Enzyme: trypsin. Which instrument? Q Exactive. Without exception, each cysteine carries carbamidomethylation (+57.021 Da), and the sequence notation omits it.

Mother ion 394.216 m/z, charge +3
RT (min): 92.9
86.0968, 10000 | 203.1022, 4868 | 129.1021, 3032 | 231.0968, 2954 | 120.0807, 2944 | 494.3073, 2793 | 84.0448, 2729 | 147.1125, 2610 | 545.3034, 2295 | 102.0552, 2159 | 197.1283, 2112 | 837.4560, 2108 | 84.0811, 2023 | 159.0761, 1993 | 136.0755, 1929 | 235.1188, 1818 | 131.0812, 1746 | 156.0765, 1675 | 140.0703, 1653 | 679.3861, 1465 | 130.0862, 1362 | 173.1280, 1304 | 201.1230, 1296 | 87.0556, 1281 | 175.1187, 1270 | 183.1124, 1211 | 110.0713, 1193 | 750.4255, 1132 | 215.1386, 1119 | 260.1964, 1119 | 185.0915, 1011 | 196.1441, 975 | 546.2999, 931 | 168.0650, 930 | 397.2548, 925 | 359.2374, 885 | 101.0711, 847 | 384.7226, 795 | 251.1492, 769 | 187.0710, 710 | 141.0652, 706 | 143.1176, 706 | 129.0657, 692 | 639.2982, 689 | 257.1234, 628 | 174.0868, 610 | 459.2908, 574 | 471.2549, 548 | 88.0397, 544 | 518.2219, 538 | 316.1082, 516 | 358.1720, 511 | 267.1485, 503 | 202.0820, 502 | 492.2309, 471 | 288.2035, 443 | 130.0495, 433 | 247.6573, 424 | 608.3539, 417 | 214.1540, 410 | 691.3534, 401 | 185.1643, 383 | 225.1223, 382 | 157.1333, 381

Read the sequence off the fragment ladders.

The precursor at m/z 394.216, charge 3+, has a neutral mass of 1179.626 Da.

Reading the y ions from the C-terminus, with water plus a proton (19.018) as the start:
y1 147.1125: +128.0947 = K
y2 260.1964: +113.0839 = L/I
y3 397.2548: +137.0584 = H
y4 494.3073: +97.0525 = P
y5 608.3539: +114.0466 = N
y6 679.3861: +71.0322 = A
y7 750.4255: +71.0394 = A
y8 837.4560: +87.0305 = S
Between the last y ion and the whole peptide (MH+): 343.18 = residues left unassigned

Result: [gap 343.18]SAANPHLK, incomplete where a mass is shown. L = Leu or Ile.

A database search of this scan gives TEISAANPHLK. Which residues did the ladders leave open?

TEI weighs 343.174, for the gap of 343.18.
Peptide mass: 1179.625 Da (calculated).

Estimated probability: 0.99
Ions assigned: 147.1125 = y_1 +K, 260.1964 = y_2 +L, 397.2548 = y_3 +H, 494.3073 = y_4 +P, 247.6573 = y_4^2, 608.3539 = y_5 +N, 679.3861 = y_6 +A, 750.4255 = y_7 +A, 837.4560 = y_8 +S, 231.0968 = b_2 +TE, 129.1021 = y_1-H2O, 130.0862 = y_1-NH3, 203.1022 = a_2, 257.1234 = internal AAN, 84.0448 = immonium E-H2O, 84.0811 = immonium K-NH3, 86.0968 = immonium L/I, 87.0556 = immonium N, 102.0552 = immonium E, 110.0713 = immonium H